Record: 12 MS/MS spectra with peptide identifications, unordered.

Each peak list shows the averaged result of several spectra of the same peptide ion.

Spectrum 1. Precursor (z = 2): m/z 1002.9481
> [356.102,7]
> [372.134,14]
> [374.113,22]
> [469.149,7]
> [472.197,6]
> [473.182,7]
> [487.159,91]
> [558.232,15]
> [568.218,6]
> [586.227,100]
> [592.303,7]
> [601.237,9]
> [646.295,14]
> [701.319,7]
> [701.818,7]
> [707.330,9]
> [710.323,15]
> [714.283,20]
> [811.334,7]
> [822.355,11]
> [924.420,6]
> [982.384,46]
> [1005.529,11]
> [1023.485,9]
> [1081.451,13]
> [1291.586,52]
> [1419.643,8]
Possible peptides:
1. (ac)-AEEDVQPLVC(cam)DN(deam)GTGMVK, 0.99
Mods: acetylation on the N-terminus, carbamidomethylation on C10 and deamidation on N12
Molecular formula: C82H133N21O33S2
Peak labels: {"int. EED-H2O": 356.10, "b3": 372.13, "int. EED": 374.11, "b4-H2O": 469.15, "int. EDVQ": 472.20, "int. EEDV": 473.18, "b4": 487.16, "a5": 558.23, "b5-H2O": 568.22, "b5": 586.23, "y6": 592.30, "y12++": 646.30, "y13-H2O++": 701.32, "y13-H2O++ 13C": 701.82, "y7": 707.33, "y13++": 710.32, "b6": 714.28, "b7": 811.33, "y8": 822.36, "b8": 924.42, "y9": 982.38, "b9": 1023.49, "y10": 1081.45, "y12": 1291.59, "y13": 1419.64}

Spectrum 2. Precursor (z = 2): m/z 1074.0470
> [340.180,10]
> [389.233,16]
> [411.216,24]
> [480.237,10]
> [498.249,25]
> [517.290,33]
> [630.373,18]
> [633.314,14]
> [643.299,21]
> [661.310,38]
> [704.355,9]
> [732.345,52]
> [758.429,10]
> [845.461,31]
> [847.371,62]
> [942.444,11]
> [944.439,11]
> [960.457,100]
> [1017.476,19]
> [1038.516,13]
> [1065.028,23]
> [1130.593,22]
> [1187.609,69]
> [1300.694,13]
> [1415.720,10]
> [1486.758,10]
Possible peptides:
1. APLESYADIGGLDSQIQEIK, 0.99
Mods: none
Molecular formula: C94H151N23O34
Peak labels: {"int. PLE": 340.18, "y3": 389.23, "b4": 411.22, "b5-H2O": 480.24, "b5": 498.25, "y4": 517.29, "y5": 630.37, "a6": 633.31, "b6-H2O": 643.30, "b6": 661.31, "a7": 704.36, "b7": 732.35, "y6": 758.43, "y7": 845.46, "b8": 847.37, "b9-H2O": 942.44, "b9": 960.46, "b10": 1017.48, "y19++": 1038.52, "p-H2O++": 1065.03, "y10": 1130.59, "y12": 1300.69, "y13": 1415.72, "y14": 1486.76}

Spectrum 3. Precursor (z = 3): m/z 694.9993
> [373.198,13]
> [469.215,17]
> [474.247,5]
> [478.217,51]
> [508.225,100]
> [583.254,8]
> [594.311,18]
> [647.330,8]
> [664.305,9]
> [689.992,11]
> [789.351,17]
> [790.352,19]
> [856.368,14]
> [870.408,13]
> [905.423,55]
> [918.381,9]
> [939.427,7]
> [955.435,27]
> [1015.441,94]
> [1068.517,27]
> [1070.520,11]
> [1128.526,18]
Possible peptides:
1. C(cam)LAIC(cam)HTVLPEGEETPEK, 0.90
Mods: carbamidomethylation on C1 and carbamidomethylation on C5
Molecular formula: C88H143N23O31S2
Peak labels: {"y3": 373.20, "b8-H2O++": 469.22, "y4": 474.25, "b8++": 478.22, "y9++": 508.23, "y7": 789.35, "b7": 856.37, "y16++": 905.42, "y8": 918.38, "b8": 955.44, "y9": 1015.44, "b9": 1068.52, "y10": 1128.53}

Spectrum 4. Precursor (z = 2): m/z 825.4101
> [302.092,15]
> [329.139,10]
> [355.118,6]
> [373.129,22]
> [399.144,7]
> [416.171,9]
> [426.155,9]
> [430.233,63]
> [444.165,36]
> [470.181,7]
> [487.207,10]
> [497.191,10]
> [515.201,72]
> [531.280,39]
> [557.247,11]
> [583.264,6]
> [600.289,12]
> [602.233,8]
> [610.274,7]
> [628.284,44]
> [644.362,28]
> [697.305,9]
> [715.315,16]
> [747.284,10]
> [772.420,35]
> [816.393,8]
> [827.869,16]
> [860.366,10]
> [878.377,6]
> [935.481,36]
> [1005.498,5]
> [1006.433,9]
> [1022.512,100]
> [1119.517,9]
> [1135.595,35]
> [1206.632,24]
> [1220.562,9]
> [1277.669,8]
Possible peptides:
1. ADDAAAISYQLTPASR, 0.99
Mods: none
Molecular formula: C70H112N20O26
Source protein: TRIBOA-glucoside O-methyltransferase BX7 (BX7, B1P123)
Peak labels: {"b3": 302.09, "int. DAAA": 329.14, "b4-H2O": 355.12, "b4": 373.13, "a5": 416.17, "b5-H2O": 426.16, "y4": 430.23, "b5": 444.17, "a6": 487.21, "b6-H2O": 497.19, "b6": 515.20, "y5": 531.28, "a7": 600.29, "b7-H2O": 610.27, "b7": 628.28, "y6": 644.36, "b8-H2O": 697.31, "b8": 715.32, "y7": 772.42, "p-H2O++": 816.39, "b9-H2O": 860.37, "b9": 878.38, "y8": 935.48, "b10": 1006.43, "y9": 1022.51, "b11": 1119.52, "y10": 1135.60, "y11": 1206.63, "b12": 1220.56, "y12": 1277.67}

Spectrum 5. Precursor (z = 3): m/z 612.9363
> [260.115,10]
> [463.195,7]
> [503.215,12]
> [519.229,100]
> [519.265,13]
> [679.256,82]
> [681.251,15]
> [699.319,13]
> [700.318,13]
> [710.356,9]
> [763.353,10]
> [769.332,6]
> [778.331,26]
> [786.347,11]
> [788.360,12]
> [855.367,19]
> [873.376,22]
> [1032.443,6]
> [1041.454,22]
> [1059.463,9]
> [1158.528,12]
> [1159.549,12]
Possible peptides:
1. DLFHWSSWVC(cam)PSC(cam)R, 0.90
Mods: carbamidomethylation on C10 and carbamidomethylation on C13
Molecular formula: C82H113N23O22S2
Peak labels: {"y4++": 260.12, "y4": 519.23, "y5": 679.26, "b5": 699.32, "y6": 778.33, "b6": 786.35, "b7-H2O": 855.37, "b7": 873.38, "b8-H2O": 1041.45, "b8": 1059.46, "b9": 1158.53, "b9 13C": 1159.55}

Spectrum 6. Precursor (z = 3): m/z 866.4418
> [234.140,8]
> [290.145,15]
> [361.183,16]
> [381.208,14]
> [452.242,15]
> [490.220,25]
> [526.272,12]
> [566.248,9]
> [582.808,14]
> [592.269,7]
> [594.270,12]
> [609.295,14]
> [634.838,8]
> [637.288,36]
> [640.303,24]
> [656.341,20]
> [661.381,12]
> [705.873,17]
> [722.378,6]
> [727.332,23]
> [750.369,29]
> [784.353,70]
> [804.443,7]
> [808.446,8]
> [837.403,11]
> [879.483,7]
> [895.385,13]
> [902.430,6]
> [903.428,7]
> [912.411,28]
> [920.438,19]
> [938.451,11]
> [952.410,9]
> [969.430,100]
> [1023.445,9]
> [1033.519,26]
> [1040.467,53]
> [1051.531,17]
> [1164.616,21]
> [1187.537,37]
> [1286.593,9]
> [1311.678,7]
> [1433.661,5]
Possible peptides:
1. AAFAEFISTLIFVFAGQGSGMAFSK, 0.99
Mods: none
Molecular formula: C123H181N27O33S
Source protein: Aquaporin TIP1-1 (TIP1-1, O64964)
Peak labels: {"y2": 234.14, "b3": 290.15, "b4": 361.18, "y3": 381.21, "y4": 452.24, "b5": 490.22, "y5-NH3": 566.25, "y12++": 594.27, "a6": 609.30, "b6": 637.29, "y6": 640.30, "a7": 722.38, "y7": 727.33, "b7": 750.37, "y8": 784.35, "b8": 837.40, "y9-NH3": 895.39, "y9": 912.41, "b9-H2O": 920.44, "b9": 938.45, "y10-NH3": 952.41, "y10": 969.43, "y11-NH3": 1023.45, "b10-H2O": 1033.52, "y11": 1040.47, "b10": 1051.53, "b11": 1164.62, "y12": 1187.54, "y13": 1286.59, "b12": 1311.68, "y14": 1433.66}

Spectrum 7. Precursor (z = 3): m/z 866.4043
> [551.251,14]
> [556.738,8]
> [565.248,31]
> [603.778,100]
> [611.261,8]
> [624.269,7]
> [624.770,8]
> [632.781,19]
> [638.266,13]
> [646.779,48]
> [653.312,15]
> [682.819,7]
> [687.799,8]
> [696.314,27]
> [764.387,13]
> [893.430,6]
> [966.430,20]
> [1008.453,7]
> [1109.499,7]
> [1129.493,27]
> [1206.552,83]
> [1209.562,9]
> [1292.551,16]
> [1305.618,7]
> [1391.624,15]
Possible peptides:
1. APHVNFGENYYVPTDEPEFFPK, 0.90
Mods: none
Molecular formula: C123H165N27O36
Peak labels: {"b10-NH3++": 556.74, "b10++": 565.25, "y10++": 603.78, "b11-NH3++": 638.27, "b11++": 646.78, "y11++": 653.31, "b12-NH3++": 687.80, "b12++": 696.31, "y6": 764.39, "y7": 893.43, "b9": 966.43, "y8": 1008.45, "y9": 1109.50, "b10": 1129.49, "y10": 1206.55, "b11": 1292.55, "y11": 1305.62, "b12": 1391.62}

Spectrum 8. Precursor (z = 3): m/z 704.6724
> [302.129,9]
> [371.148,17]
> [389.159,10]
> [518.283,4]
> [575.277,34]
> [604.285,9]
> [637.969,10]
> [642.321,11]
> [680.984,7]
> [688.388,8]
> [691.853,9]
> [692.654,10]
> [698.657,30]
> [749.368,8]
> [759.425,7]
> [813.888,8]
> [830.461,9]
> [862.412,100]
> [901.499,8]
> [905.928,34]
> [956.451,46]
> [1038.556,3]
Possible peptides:
1. AETSPEDVGGMHAAAGILTER, 0.99
Mods: none
Molecular formula: C87H142N26O33S
Source protein: Pyruvate, phosphate dikinase 2 (PPDK2, Q42368)
Peak labels: {"b3": 302.13, "b4-H2O": 371.15, "b4": 389.16, "y4": 518.28, "y18+++": 604.29, "y19+++": 637.97, "y13++": 642.32, "y20+++": 680.98, "y6": 688.39, "y14++": 691.85, "p-H2O+++": 698.66, "y15++": 749.37, "y7": 759.43, "y16++": 813.89, "y8": 830.46, "y17++": 862.41, "y9": 901.50, "y18++": 905.93, "y19++": 956.45, "y10": 1038.56}

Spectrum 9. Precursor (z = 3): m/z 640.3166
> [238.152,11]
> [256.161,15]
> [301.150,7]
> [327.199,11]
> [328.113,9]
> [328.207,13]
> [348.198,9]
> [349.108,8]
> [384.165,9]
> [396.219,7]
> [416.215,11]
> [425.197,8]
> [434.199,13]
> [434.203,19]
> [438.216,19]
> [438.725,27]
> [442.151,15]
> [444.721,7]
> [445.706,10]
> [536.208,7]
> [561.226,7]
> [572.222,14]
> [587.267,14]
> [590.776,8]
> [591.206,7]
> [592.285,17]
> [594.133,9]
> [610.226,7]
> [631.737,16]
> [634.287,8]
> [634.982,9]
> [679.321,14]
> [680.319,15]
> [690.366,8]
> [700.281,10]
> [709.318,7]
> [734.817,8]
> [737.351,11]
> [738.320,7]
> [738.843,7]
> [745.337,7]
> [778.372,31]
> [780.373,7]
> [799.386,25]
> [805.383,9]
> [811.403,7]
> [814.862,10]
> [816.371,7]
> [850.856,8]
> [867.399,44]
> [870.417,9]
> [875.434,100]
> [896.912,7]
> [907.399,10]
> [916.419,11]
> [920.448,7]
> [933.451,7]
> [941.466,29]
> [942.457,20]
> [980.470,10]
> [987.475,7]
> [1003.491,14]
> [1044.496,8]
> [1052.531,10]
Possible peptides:
1. AIAAASSENTQPVSSASAEK, 0.90
Mods: none
Molecular formula: C78H131N23O33
Peak labels: {"b3-H2O": 238.15, "b3": 256.16, "int. AAAS": 301.15, "b4": 327.20, "y4-H2O": 416.22, "y9++": 438.22, "y6": 592.29, "p-H2O+++": 634.29, "y7": 679.32, "y14-NH3++": 709.32, "y8": 778.37, "y9": 875.43, "b10": 916.42, "y10": 1003.49, "b11": 1044.50}

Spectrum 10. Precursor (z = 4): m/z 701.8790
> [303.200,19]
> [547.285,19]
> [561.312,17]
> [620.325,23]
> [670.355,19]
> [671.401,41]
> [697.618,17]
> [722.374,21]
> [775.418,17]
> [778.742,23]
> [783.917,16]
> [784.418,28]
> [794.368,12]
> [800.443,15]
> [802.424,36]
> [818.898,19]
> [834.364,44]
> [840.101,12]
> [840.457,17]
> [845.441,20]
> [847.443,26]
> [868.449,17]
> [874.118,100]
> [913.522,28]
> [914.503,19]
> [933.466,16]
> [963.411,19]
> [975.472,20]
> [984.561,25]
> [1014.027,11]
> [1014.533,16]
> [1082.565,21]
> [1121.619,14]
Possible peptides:
1. ALSQAGIHAEFLSASSLHALEPALSVGK, 0.90
Mods: none
Molecular formula: C125H202N34O39
Peak labels: {"y3": 303.20, "y11++": 561.31, "y7": 671.40, "p-NH3++++": 697.62, "y23+++": 778.74, "y16++": 783.92, "y16++ 13C": 784.42, "y8": 800.44, "y24+++": 802.42, "y17++": 840.46, "y26+++": 874.12, "y9": 913.52, "y10": 984.56, "y20++": 1014.03, "y20++ 13C": 1014.53, "y21++": 1082.57, "y11": 1121.62}

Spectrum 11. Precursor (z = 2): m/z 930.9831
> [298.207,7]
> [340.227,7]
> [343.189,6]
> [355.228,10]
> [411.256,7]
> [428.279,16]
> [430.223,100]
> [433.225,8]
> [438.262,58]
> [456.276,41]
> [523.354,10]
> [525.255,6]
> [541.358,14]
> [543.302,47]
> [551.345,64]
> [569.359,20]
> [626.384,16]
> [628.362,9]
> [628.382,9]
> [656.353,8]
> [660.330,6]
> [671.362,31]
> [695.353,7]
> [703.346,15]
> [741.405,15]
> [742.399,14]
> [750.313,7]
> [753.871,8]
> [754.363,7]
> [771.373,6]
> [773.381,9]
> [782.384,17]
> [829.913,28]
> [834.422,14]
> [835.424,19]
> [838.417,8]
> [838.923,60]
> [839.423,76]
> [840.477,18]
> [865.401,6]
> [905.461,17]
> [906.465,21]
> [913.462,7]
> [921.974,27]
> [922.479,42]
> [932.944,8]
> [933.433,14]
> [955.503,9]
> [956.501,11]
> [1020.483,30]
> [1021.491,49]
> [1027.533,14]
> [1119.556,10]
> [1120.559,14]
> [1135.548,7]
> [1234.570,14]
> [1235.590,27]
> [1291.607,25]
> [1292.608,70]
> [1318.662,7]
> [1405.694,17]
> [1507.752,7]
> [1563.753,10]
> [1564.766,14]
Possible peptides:
1. AIIGTIGDVDAYQ(deam)LPDAK, 0.99
Mods: deamidation on Q13
Molecular formula: C83H133N19O29
Peak labels: {"b3": 298.21, "b4": 355.23, "y4": 430.22, "b5-H2O": 438.26, "b5": 456.28, "y5": 543.30, "b6-H2O": 551.35, "b6": 569.36, "b7": 626.38, "y13++": 703.35, "b8": 741.41, "b8 13C": 742.40, "y14++": 753.87, "y14++ 13C": 754.36, "y15-H2O++": 773.38, "y15++": 782.38, "y16-H2O++": 829.91, "y7": 835.42, "y16++": 838.92, "y16++ 13C": 839.42, "b9": 840.48, "y8": 906.47, "p-H2O++": 921.97, "p-NH3++": 922.48, "b10": 955.50, "y9": 1021.49, "y10": 1120.56, "y11": 1235.59, "y12": 1292.61, "b13": 1318.66, "y13": 1405.69, "y15": 1563.75, "y15 13C": 1564.77}

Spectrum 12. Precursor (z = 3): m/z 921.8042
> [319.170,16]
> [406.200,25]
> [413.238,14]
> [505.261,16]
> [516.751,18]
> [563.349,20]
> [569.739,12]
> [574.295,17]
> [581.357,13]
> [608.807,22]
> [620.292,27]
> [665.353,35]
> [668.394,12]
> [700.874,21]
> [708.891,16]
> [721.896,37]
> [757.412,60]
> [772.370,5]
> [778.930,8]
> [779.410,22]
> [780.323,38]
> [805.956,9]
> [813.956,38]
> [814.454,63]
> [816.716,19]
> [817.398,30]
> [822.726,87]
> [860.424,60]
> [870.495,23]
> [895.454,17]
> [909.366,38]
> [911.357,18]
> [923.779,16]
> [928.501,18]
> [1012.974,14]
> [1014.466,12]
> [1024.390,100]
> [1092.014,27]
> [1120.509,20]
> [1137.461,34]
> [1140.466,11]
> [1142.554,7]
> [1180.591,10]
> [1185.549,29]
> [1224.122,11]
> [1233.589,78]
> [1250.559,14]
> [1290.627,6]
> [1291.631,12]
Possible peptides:
1. AILPSVSAPEHNILALLDEC(cam)DVSGSR, 0.99
Mods: carbamidomethylation on C20
Molecular formula: C118H195N33O41S
Peak labels: {"y3": 319.17, "y4": 406.20, "int. ALLD": 413.24, "y5": 505.26, "b6-H2O": 563.35, "b6": 581.36, "b12++": 608.81, "y6": 620.29, "b13++": 665.35, "b7": 668.39, "b14++": 721.90, "b15++": 757.41, "y7": 780.32, "b16++": 813.96, "b16++ 13C": 814.45, "y23+++": 822.73, "y24+++": 860.42, "b17++": 870.50, "y8": 909.37, "y18++": 1012.97, "y9": 1024.39, "y20++": 1092.01, "y10": 1137.46, "y23++": 1233.59, "y11": 1250.56}

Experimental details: The sample comes from Zea mays. The technique used to fragment the peptides was CID.